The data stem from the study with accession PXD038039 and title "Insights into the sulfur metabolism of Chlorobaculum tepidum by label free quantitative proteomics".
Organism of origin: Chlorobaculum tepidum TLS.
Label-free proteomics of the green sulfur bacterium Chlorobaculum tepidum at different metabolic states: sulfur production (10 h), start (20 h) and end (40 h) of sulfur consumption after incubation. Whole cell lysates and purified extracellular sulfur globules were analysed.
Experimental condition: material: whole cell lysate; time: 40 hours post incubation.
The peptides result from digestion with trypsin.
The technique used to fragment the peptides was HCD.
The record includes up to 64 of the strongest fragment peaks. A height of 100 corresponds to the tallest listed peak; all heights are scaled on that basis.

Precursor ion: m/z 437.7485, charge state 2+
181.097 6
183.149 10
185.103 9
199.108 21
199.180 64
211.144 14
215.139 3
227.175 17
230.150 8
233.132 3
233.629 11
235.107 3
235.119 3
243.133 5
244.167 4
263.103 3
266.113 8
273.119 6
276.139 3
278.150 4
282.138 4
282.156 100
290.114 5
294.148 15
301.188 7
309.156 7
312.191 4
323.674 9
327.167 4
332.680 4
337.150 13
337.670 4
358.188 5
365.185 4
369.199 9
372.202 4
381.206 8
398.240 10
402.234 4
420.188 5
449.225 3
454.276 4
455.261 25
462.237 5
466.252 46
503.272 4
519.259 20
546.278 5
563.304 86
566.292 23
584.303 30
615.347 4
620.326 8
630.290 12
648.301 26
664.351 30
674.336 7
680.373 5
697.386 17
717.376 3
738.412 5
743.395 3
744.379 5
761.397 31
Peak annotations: 282.156 [y5++] | 563.304 [y5] | 466.252 [y4] | 761.397 [y7] | 664.351 [y6] | 199.108 [internal PT] | 211.144 [b2] | 233.629 [y4++] | 183.149 [a2] | 369.199 [y3] | 323.674 [y6-H2O++] | 381.206 [y7++] | 181.097 [internal PT-H2O] | 546.278 [y5-NH3] | 744.379 [y7-NH3] | 332.680 [y6++] | 372.202 [y7-H2O++] | 312.191 [b3] | 449.225 [y4-NH3] | 235.119 [internal PH] | 743.395 [y7-H2O]
Candidate: IPTPPHGR - almost certain
Modified residues: none | Calculated monoisotopic mass: 873.4821 Da | Bond coverage: 5 of 7 | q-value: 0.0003 | Protein match: NADH dehydrogenase I, 23 kDa subunit (ndhI, Q8KEB8) | Organism: Chlorobaculum tepidum | Precursor neutral mass: 873.482 Da | Residues whose order the peaks leave open: H6-R8